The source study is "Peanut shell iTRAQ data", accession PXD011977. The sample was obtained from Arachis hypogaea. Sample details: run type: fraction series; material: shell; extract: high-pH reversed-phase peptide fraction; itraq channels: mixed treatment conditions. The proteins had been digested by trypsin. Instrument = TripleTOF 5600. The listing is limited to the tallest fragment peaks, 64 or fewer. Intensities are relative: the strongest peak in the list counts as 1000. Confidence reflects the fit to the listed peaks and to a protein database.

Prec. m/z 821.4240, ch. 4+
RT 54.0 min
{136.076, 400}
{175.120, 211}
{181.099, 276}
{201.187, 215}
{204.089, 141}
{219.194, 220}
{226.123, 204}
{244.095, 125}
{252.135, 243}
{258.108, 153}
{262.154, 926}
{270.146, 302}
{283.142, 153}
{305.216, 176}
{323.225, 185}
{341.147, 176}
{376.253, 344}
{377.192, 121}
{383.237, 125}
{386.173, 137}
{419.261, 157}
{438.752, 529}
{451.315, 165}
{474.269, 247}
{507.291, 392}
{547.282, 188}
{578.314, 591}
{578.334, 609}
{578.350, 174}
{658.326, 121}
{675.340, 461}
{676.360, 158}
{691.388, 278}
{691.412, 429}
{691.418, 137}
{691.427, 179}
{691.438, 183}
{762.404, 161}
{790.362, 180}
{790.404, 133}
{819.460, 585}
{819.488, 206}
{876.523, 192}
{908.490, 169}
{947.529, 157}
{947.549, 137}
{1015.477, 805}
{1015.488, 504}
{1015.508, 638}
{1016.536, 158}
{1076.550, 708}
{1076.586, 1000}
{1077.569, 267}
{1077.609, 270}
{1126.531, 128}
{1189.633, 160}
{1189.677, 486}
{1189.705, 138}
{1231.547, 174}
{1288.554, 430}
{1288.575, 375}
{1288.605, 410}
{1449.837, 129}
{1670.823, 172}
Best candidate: [+304.2054]-AMALQGAEILFYPTAIGSEPQDQGLDSR (confidence 99%)
Modifications: an iTRAQ 8-plex tag on the N-terminus
Molecular formula: C137[13C]7H228N37[15N]O47S
Calculated monoisotopic mass: 3281.6545 Da
Matched intensity: 50%
Peak assignments: 136.076 [immonium Y]; 175.120 [y1]; 244.095 [internal QD]; 252.135 [internal PTA-H2O]; 258.108 [internal GAE]; 262.154 [y2]; 270.146 [internal PTA]; 341.147 [internal PQD]; 376.253 [b1]; 507.291 [b2]; 547.282 [y5]; 578.334 [b3]; 658.326 [y6-NH3]; 675.340 [y6]; 691.412 [b4]; 790.362 [y7]; 819.460 [b5]; 947.529 [b7]; 1015.477 [y9]; 1076.586 [b8]; 1126.531 [y10-H2O]; 1189.677 [b9]; 1231.547 [y11]; 1288.575 [y12]; 1449.837 [b11]; 1670.823 [y16]